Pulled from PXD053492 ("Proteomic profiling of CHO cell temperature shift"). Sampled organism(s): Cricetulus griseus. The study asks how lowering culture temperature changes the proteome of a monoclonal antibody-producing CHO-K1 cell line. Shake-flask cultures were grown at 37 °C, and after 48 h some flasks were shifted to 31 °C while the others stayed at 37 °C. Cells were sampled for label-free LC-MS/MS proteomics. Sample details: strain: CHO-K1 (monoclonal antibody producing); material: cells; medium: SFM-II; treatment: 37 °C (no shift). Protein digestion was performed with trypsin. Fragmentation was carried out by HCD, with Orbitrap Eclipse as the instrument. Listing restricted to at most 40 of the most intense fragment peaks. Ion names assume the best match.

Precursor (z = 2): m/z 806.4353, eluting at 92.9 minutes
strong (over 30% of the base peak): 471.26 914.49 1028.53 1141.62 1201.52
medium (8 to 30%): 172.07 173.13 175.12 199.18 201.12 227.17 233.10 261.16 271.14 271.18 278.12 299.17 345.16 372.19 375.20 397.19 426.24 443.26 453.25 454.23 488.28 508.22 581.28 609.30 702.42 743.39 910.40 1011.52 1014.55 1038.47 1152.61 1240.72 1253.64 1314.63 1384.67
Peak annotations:
914.49	y9
1028.53	y10
1141.62	y11
471.26	b5
199.18	int. II-CO
201.12	b2
173.13	a2
454.23	b5-NH3
375.20	y4
372.19	b4
227.17	int. II
488.28	y5
443.26	a5
271.14	int. GNV
453.25	b5-H2O
172.07	int. GN
702.42	y7
1011.52	b10
261.16	y3
Plausible peptides:
  SLGNVINPDTIINGGK, 99%
Modified residues: none | Error: -4.2 ppm | Matched intensity: 64% | Bonds covered: 10 of 15 | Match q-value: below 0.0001 | Precursor neutral mass: 1610.856 Da